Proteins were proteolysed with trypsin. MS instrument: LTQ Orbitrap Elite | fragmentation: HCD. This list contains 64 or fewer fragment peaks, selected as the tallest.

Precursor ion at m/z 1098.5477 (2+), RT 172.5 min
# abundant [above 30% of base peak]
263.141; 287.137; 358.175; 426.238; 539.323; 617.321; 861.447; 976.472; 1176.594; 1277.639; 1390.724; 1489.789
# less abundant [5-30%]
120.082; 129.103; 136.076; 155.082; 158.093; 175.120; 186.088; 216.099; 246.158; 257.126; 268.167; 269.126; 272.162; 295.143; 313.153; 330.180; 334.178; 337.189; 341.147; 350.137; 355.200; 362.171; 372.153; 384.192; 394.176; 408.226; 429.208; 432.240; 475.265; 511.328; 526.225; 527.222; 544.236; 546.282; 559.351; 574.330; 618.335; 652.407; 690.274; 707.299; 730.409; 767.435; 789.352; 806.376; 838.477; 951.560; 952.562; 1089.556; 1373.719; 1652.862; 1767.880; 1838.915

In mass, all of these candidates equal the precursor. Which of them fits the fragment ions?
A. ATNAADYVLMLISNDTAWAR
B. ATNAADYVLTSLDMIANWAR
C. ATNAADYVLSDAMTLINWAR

B - ATNAADYVLTSLDMIANWAR. Count the b and y ions that match: 15 for A, 22 for B and 16 for C.

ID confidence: secure
Peaks accounted for:
1390.724	y12
1277.639	y11
1176.594	y10
861.447	y7
1489.789	y13
287.137	b3
358.175	b4
263.141	internal-YV
617.321	y5
976.472	y8
175.120	y1
1089.556	y9
546.282	y4
1652.862	y14
1767.880	y15
136.076	immonium Y
186.088	internal-NA
372.153	internal-NAAD
269.126	b3-H2O
155.082	b2-H2O
707.299	b7
1838.915	y16
246.158	y2
158.093	y1-NH3
806.376	b8
730.409	y6
690.274	b7-NH3
429.208	b5
432.240	y3
544.236	b6
526.225	b6-H2O
257.126	internal-NAA
330.180	a4
789.352	b8-NH3
341.147	b4-NH3
350.137	internal-ADY
216.099	internal-TN